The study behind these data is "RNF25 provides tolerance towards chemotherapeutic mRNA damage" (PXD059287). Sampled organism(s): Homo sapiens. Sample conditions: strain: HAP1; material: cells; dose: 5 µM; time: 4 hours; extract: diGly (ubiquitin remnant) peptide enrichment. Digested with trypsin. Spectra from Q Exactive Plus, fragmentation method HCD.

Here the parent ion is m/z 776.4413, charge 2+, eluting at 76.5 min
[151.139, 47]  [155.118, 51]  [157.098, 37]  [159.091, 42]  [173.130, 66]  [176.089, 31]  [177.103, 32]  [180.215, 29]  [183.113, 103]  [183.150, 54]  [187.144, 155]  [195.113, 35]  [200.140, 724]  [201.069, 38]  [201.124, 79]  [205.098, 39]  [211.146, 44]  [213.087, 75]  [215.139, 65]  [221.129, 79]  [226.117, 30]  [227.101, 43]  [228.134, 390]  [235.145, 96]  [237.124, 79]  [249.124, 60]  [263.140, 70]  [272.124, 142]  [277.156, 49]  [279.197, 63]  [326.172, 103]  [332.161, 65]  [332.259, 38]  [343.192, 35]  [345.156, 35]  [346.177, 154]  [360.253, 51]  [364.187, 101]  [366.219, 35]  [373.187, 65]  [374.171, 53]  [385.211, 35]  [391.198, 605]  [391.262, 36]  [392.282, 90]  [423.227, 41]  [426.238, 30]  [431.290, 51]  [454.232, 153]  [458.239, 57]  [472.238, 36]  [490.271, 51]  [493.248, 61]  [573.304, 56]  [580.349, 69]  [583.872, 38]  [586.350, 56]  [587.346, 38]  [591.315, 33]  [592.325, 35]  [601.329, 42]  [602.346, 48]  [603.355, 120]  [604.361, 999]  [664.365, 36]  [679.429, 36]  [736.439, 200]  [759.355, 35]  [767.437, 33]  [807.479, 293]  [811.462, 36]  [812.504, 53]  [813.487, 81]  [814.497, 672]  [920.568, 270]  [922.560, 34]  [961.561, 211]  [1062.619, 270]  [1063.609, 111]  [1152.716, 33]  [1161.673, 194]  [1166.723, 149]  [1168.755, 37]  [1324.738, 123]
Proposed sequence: NLYVTFPIPDLQK(+4) (very strong, 99%)
Molecular formula: C74H110[2H]4N16O20
Share of listed intensity explained: 66%
Backbone bonds with an ion: 9 of 12
Taxon: Homo sapiens
Measured neutral mass: 1550.868 Da
Peak annotations:
y1	151.139
y2	279.197
y3	392.282
y5	604.361
y7	814.497
y8	961.561
y9	1062.619
y10	1161.673
y11	1324.738
b2	228.134
b3	391.198
b4	490.271
b5	591.315
y5-H2O	586.350
b3-H2O	373.187
b3-NH3	374.171
b5-H2O	573.304
a2	200.140
prec-H2O^2	767.437
int(VT-CO)	173.130
int(VT-H2O)	183.113
int(PI-CO)	183.150
int(VT)	201.124
int(PI)	211.146
int(PD)	213.087
int(TF-CO)	221.129
int(YV-CO)	235.145
int(TF)	249.124
int(YV)	263.140
int(LY)	277.156
int(IPD)	326.172
int(TFP)	346.177
int(YVT)	364.187
int(PIPD)	423.227
int(PDLQ)	454.232
int(PIPDLQ)	664.365